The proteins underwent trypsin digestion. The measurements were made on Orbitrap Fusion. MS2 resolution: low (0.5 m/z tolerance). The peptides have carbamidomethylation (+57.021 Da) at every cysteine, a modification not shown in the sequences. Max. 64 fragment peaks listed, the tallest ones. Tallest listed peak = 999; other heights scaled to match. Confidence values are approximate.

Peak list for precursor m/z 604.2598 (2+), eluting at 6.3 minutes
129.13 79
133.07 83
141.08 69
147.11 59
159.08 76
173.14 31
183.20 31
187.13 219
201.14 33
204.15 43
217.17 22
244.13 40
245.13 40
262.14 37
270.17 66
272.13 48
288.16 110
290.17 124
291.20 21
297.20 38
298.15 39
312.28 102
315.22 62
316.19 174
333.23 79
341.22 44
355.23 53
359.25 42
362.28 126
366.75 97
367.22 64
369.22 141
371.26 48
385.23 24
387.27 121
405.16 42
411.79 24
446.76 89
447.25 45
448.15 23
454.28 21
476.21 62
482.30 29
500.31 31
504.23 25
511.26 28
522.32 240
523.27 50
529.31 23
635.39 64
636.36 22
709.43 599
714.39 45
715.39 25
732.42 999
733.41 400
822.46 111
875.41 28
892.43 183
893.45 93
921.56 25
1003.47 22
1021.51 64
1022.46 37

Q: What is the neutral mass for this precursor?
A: The expression (m/z − 1.00728) × 2 evaluates to 1206.505 Da.

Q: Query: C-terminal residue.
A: It is lysine (K).

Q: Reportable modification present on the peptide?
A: No reportable modification.

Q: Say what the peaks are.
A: 147.11 = y1 +K, 204.15 = y2 +G, 362.28 = y4 +GT, 522.32 = y5 +C, 635.39 = y6 +I, 732.42 = y7 +P, 366.75 = y7++, 892.43 = y8 +C, 446.76 = y8++, 1021.51 = y9 +E, 511.26 = y9++, 187.13 = b2 +AD, 316.19 = b3 +E, 476.21 = b4 +C, 129.13 = y1-H2O, 504.23 = y5-H2O, 714.39 = y7-H2O, 1003.47 = y9-H2O, 298.15 = b3-H2O, 159.08 = a2, 288.16 = a3, 523.27 = y5 isotope, 636.36 = y6 isotope, 733.41 = y7 isotope, 893.45 = y8 isotope, 1022.46 = y9 isotope

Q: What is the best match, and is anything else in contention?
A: ADECPICGTGK, 99%

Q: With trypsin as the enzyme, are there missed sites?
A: Count: 0.